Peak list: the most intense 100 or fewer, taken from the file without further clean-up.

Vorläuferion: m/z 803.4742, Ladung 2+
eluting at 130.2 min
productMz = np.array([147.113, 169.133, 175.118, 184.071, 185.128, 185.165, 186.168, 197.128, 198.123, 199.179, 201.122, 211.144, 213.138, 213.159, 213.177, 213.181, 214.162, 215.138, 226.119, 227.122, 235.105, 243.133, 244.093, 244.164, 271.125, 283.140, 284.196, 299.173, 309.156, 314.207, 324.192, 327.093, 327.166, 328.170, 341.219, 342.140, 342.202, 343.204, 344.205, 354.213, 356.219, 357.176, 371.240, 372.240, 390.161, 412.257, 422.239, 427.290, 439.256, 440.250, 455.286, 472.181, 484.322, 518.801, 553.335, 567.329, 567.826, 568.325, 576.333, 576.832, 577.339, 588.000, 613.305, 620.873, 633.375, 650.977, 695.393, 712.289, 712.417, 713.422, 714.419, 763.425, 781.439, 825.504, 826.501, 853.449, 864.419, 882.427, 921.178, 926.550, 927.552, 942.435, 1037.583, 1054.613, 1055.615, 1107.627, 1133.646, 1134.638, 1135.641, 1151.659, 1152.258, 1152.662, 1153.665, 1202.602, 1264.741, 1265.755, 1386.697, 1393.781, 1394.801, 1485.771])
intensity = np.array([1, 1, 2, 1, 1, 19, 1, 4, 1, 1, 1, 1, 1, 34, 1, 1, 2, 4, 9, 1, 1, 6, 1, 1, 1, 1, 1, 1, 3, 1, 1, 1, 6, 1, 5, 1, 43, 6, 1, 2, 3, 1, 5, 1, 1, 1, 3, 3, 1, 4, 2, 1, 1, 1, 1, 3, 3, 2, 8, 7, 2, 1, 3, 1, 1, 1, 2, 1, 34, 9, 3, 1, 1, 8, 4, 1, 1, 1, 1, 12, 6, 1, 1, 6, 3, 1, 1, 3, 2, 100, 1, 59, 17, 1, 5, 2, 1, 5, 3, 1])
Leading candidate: VLEIPQTLPMLPVR
ID confidence: high, 99%
Elemental formula: C74H128N18O19S
Error: +0.9 ppm
Matched intensity: 92%
Bonds covered: 10 of 13
Protein: Lon protease 2 (lon2, Q6MGP8)
Location: 7-20
Observed mass: 1604.934 Da
Fragment ions: [(169.133, "PV-28 internal"), (175.118, "y1"), (185.165, "a2"), (186.168, "a2+i"), (197.128, "PV internal"), (198.123, "PQ-28 internal"), (211.144, "IP internal"), (213.159, "b2"), (214.162, "b2+i"), (215.138, "TL internal"), (226.119, "PQ internal"), (227.122, "PQ internal+i"), (243.133, "LE internal"), (309.156, "PQT-18 internal"), (314.207, "a3"), (324.192, "b3-18"), (327.166, "PQT internal"), (328.170, "PQT internal+i"), (342.202, "b3"), (343.204, "b3+i"), (344.205, "b3+2i"), (354.213, "y3-17"), (356.219, "LEI internal"), (371.240, "y3"), (372.240, "y3+i"), (427.290, "a4"), (440.250, "IPQT internal"), (455.286, "b4"), (484.322, "y4"), (518.801, "y9-18^2"), (567.329, "y10-18^2"), (567.826, "y10-18^2+i"), (568.325, "y10-18^2+2i"), (576.333, "y10^2"), (576.832, "y10^2+i"), (695.393, "y6-17"), (712.417, "y6"), (713.422, "y6+i"), (714.419, "y6+2i"), (781.439, "b7"), (825.504, "y7"), (826.501, "y7+i"), (926.550, "y8"), (927.552, "y8+i"), (1037.583, "y9-17"), (1054.613, "y9"), (1055.615, "y9+i"), (1133.646, "y10-18"), (1134.638, "y10-17"), (1135.641, "y10-17+i"), (1151.659, "y10"), (1152.662, "y10+i"), (1153.665, "y10+2i"), (1264.741, "y11"), (1265.755, "y11+i"), (1393.781, "y12")]

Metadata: Recorded for this sample: organism: Bdellovibrio bacteriovorus; material: cells; extract: whole cell extract; method: Q Exactive, HCD, 120 min gradient. enzyme=trypsin. The spectra were recorded with HCD fragmentation.